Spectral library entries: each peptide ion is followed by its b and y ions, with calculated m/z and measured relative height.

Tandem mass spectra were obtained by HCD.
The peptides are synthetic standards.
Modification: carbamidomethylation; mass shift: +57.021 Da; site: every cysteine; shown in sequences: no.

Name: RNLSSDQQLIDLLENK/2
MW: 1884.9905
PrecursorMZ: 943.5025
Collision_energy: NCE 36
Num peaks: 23
147.1128 20 y1
261.1557 77 y2
271.1513 5 b2
384.2354 15 b3
390.1983 22 y3
465.2254 32 b8 2+
471.2674 13 b4
503.2824 16 y4
521.7675 25 b9 2+
558.2994 10 b5
578.3094 5 b10 2+
616.3665 14 y5
635.8229 3 b11 2+
673.3264 100 b6
731.3934 10 y6
801.3849 31 b7
844.4775 3 y7
929.4435 67 b8
1042.5276 44 b9
1155.6117 15 b10
1270.6385 94 b11
1383.7227 20 b12
1496.8068 4 b13

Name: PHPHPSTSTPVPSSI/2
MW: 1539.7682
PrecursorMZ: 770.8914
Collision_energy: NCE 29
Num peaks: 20
219.1339 8 y2
235.1190 11 b2
306.1660 5 y3
403.2187 100 y4
469.2306 10 b4
471.7250 2 b9 2+
520.2514 4 b10 2+
569.7856 12 b11 2+
599.3399 7 y6
618.3120 3 b12 2+
653.3154 3 b6
661.8280 3 b13 2+
705.3441 2 b14 2+
754.3631 2 b7
841.3951 2 b8
942.4428 12 b9
1039.4956 1 b10
1072.5521 3 y11
1138.5640 92 b11
1306.6637 4 y13

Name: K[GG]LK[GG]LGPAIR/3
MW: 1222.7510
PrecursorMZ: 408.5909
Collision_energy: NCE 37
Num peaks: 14
175.1190 55 y1
228.6501 27 y4 2+
257.1608 2 y5 2+
288.2030 15 y2
299.6872 1 b3 2+
356.2292 19 b2
359.2401 53 y3
456.2929 72 y4
513.3143 100 y5
598.3671 14 b3
626.3984 42 y6
711.4512 1 b4
868.5363 4 y7
981.6204 2 y8

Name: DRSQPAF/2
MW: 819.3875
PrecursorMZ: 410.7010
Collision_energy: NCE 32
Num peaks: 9
166.0863 26 y1
237.1234 1 y2
244.1166 5 b4 2+
272.1353 3 b2
292.6430 2 b5 2+
334.1761 4 y3
359.1674 4 b3
487.2259 100 b4
655.3158 13 b6

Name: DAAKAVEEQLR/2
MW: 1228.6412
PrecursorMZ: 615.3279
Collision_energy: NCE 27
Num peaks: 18
175.1190 6 y1
187.0713 14 b2
258.1085 7 b3
288.2030 2 y2
386.2034 5 b4
416.2616 4 y3
457.2405 19 b5
486.7773 29 y8 2+
522.2958 21 y9 2+
545.3042 11 y4
556.3090 8 b6
557.8144 16 y10 2+
674.3468 28 y5
685.3515 3 b7
773.4152 48 y6
844.4523 100 y7
972.5472 15 y8
1043.5844 4 y9

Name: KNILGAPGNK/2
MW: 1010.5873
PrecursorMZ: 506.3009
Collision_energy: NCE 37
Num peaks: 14
147.1128 6 y1
243.1452 11 b2
261.1557 9 y2
318.1772 6 y3
356.2292 10 b3
415.2299 100 y4
486.2671 8 y5
526.3348 1 b5
543.2885 26 y6
597.3719 8 b6
656.3726 24 y7
751.4461 2 b8
769.4567 10 y8
883.4996 10 y9

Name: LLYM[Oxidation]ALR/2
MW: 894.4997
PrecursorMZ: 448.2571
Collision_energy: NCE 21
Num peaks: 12
175.1190 4 y1
227.1754 40 b2
288.2030 2 y2
335.1731 35 y5 2+
359.2401 6 y3
390.2387 3 b3
391.7151 12 y6 2+
506.2755 13 y4
537.2741 1 b4
608.3112 1 b5
669.3389 100 y5
782.4229 14 y6

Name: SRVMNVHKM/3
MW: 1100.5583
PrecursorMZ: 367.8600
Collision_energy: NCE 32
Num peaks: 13
150.0583 9 y1
208.1097 3 y3 2+
244.1404 100 b2
257.6440 4 y4 2+
278.1533 40 y2
343.2088 91 b3
415.2122 42 y3
474.2493 61 b4
514.2806 6 y4
588.2922 85 b5
628.3235 7 y5
687.3607 19 b6
824.4196 4 b7

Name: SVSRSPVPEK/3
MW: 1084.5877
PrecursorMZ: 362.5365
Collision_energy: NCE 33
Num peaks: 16
147.1128 48 y1
187.1077 30 b2
215.6241 1 b4 2+
276.1554 31 y2
285.1683 2 y5 2+
307.6665 8 b6 2+
373.2082 100 y3
430.2408 13 b4
450.2509 29 y8 2+
472.2766 3 y4
499.7851 3 y9 2+
517.2729 35 b5
569.3293 2 y5
614.3256 2 b6
656.3614 2 y6
713.3940 2 b7

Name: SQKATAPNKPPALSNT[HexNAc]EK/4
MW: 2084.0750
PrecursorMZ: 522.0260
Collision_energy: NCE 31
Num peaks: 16
147.1128 30 y1
216.0979 78 b2
276.1554 6 y2
344.1928 16 b3
415.2299 37 b4
463.7563 12 b9 2+
500.2631 6 y12 3+
512.2827 31 b10 2+
516.2776 52 b5
587.3148 100 b6
596.3276 17 b12 2+
684.3675 28 b7
753.4072 11 b15 2+
781.3574 11 y5
798.4105 26 b8
926.5054 55 b9

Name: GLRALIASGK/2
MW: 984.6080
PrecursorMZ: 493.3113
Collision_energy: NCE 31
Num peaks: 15
147.1128 62 y1
171.1128 10 b2
204.1343 100 y2
256.1712 5 b5 2+
291.1663 93 y3
327.2139 11 b3
362.2034 47 y4
408.2585 7 y8 2+
511.3351 27 b5
588.3715 6 y6
624.4191 60 b6
659.4086 16 y7
695.4563 92 b7
782.4883 69 b8
839.5098 69 b9